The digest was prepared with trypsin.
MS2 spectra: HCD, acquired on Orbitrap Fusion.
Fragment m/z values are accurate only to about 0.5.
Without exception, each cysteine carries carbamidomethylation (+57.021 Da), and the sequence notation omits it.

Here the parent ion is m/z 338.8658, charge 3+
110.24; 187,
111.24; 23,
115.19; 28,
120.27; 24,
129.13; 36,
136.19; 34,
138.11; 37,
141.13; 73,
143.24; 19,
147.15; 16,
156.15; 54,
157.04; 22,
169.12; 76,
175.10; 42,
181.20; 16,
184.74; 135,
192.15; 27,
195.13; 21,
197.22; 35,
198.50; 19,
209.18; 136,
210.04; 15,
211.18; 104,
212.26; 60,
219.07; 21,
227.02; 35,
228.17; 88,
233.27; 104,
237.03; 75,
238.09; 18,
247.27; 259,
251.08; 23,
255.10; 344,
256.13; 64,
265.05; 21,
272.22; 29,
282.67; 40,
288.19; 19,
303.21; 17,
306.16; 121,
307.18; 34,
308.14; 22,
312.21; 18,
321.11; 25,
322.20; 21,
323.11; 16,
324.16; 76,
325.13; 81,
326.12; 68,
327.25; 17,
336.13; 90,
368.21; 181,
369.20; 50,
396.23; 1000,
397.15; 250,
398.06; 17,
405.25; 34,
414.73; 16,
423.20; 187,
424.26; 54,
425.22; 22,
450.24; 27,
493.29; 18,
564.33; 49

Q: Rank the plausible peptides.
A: ARPAPVPAHV - confident, 99%

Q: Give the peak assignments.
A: y2 = 255.10 | y4 = 423.20 | b2 = 228.17 | b3 = 325.13 | b4 = 396.23 | b5 = 493.29 | b5++ = 247.27 | b2-NH3 = 211.18 | b7-H2O++ = 336.13 | a4 = 368.21 | b4 13C = 397.15 | y4 13C = 424.26

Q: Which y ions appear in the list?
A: y2 and y4.